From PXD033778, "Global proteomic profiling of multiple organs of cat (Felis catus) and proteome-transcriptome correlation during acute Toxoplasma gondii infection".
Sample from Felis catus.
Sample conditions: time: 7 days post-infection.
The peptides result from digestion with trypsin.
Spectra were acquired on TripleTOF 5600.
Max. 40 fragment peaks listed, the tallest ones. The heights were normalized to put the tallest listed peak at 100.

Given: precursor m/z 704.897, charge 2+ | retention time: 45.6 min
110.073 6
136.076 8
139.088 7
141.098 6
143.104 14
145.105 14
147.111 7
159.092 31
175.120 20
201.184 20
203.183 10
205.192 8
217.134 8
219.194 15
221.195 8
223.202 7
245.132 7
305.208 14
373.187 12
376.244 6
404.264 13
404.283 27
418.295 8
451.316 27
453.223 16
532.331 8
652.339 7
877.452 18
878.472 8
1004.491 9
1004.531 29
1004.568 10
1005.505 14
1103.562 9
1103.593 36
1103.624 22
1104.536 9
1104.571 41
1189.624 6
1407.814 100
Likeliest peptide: [iTRAQ8plex]-VQPLVDMFR
Assignment confidence: 98%
Runners-up: none found
Modifications: an iTRAQ 8-plex tag on the N-terminus
Calculated mass: 1407.7851 Da
Intensity explained: 18%
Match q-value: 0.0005
Protein's organism: Felis catus
Precursor neutral mass: 1407.779 Da
Peak assignments: b1 404.283, y1 175.120, y7 877.452, y3 453.223, tag ion 305.208, y8 1005.505, b2 532.331